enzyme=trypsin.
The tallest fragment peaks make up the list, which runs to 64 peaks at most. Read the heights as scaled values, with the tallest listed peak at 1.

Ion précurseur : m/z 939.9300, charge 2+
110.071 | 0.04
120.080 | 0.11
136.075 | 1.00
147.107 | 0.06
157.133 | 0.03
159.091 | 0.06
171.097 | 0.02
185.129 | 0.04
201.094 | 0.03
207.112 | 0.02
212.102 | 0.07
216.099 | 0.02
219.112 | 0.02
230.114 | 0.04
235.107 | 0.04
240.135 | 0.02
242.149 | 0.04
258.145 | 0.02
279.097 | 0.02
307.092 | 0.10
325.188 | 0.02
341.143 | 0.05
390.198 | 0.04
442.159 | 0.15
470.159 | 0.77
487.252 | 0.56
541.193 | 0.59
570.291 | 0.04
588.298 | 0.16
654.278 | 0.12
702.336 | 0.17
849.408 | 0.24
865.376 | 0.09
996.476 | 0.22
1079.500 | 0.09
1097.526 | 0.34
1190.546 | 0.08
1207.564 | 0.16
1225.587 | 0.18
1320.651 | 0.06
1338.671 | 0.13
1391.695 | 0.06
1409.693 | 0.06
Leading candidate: (+27.99)-DYYALQTFFNTPNEK
Match probability: 0.90
Could also be: none
Elemental formula: C87H119N19O28; Error: -0.9 ppm; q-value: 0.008
Matched peaks:
| m/z | ion |
|---|---|
| 120.080 | imm. F |
| 136.075 | imm. Y |
| 157.133 | internal AL-CO |
| 185.129 | internal AL |
| 207.112 | internal YA-CO |
| 212.102 | internal PN |
| 216.099 | internal NT |
| 230.114 | internal QT |
| 235.107 | internal YA |
| 242.149 | internal LQ |
| 258.145 | y(2)-H2O |
| 279.097 | a(2) |
| 307.092 | b(2) |
| 341.143 | internal PNE |
| 390.198 | y(3) |
| 442.159 | a(3) |
| 470.159 | b(3) |
| 487.252 | y(4) |
| 541.193 | b(4) |
| 570.291 | y(5)-H2O |
| 588.298 | y(5) |
| 654.278 | b(5) |
| 702.336 | y(6) |
| 849.408 | y(7) |
| 865.376 | b(7)-H2O |
| 996.476 | y(8) |
| 1097.526 | y(9) |
| 1207.564 | y(10)-H2O |
| 1225.587 | y(10) |
| 1320.651 | y(11)-H2O |
| 1338.671 | y(11) |
| 1391.695 | y(12)-H2O |
| 1409.693 | y(12) |